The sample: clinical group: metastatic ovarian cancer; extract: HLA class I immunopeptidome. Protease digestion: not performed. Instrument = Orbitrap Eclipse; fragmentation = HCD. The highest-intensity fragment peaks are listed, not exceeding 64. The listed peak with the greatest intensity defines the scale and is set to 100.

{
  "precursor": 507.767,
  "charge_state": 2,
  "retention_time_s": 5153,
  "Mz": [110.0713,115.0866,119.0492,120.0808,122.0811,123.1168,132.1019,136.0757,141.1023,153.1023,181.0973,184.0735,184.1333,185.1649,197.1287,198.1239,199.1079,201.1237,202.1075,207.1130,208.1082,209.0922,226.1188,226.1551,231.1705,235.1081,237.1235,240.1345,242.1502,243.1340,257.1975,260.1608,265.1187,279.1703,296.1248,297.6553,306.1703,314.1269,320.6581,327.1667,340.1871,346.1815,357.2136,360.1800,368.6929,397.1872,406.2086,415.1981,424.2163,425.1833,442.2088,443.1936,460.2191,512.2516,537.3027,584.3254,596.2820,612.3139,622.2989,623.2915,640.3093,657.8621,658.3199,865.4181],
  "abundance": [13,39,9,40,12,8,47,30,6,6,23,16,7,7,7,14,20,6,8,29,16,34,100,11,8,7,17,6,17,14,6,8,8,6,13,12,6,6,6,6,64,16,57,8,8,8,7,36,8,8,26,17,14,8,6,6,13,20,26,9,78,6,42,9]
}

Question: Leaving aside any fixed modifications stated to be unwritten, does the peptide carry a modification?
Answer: Modifications to report: none.

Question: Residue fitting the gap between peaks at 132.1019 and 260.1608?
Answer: The residue mass of glutamine (Q) is 128.0586, which matches the gap of 128.0589.

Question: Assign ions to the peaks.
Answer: y1 (132.1019), y2 (260.1608), y3 (357.2136), b2 (226.1188), b4 (460.2191), b6 (658.3199), y2-18 (242.1502), y2-17 (243.1340), y3-17 (340.1871), y5-18 (537.3027), b2-18 (208.1082), b2-17 (209.0922), b3-17 (296.1248), b4-18 (442.2088), b4-17 (443.1936), b6-18 (640.3093), b8-18 (865.4181), a2 (198.1239), internal PT-18 (181.0973), internal PT (199.1079), internal SF-28 (207.1130), internal SF (235.1081), internal TPQ (327.1667), internal PTPQ (424.2163), immonium F (120.0808)

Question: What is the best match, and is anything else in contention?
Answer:
  QPSFPTPQL, secure

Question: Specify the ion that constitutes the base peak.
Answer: m/z 226.1188: b2, the first 2 residues (QP), charge 1+.

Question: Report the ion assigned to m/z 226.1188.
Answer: It is b2 at m/z 226.1188: the first 2 residues (QP), charge 1+.

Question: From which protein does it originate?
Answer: Bromo adjacent homology domain-containing 1 protein (BAHD1, Q8TBE0), residues 344 to 352.

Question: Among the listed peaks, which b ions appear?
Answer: b2, b4 and b6.